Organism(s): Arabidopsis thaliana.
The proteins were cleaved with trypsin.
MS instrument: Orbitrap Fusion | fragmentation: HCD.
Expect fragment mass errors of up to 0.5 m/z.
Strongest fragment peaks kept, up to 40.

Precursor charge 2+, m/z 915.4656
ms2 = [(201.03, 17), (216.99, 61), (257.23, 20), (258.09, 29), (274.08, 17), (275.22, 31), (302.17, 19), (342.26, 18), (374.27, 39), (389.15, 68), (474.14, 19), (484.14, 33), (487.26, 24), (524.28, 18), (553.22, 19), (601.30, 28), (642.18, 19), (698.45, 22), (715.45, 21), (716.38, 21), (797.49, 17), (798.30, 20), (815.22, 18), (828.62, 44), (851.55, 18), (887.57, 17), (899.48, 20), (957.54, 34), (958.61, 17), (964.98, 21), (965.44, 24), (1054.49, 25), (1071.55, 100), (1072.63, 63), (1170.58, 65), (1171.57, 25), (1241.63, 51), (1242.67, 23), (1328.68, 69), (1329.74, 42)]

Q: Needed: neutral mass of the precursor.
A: By the relation M = (m/z − 1.00728) × 2, M is 1828.917 Da.

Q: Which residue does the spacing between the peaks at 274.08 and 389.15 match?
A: The separation is 115.07, consistent with aspartate (D) at residue mass 115.03.

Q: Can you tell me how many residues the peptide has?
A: Its length is 17 residues.

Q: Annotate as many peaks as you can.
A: 275.22 = y2 +QK, 374.27 = y3 +V, 487.26 = y4 +L, 601.30 = y5 +N, 715.45 = y6 +N, 828.62 = y7 +L, 957.54 = y8 +E, 1071.55 = y9 +N, 1170.58 = y10 +V, 1241.63 = y11 +A, 1328.68 = y12 +S, 216.99 = b2 +SE, 274.08 = b3 +G, 389.15 = b4 +D, 257.23 = y2-H2O, 258.09 = y2-NH3, 698.45 = y6-NH3, 1054.49 = y9-NH3, 484.14 = b5-H2O, 642.18 = b7-H2O, 474.14 = a5, 958.61 = y8 M+1, 1072.63 = y9 M+1, 1171.57 = y10 M+1, 1242.67 = y11 M+1, 1329.74 = y12 M+1

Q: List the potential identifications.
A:
1. SEGDLSAVNELNNLVQK (prob. 99%)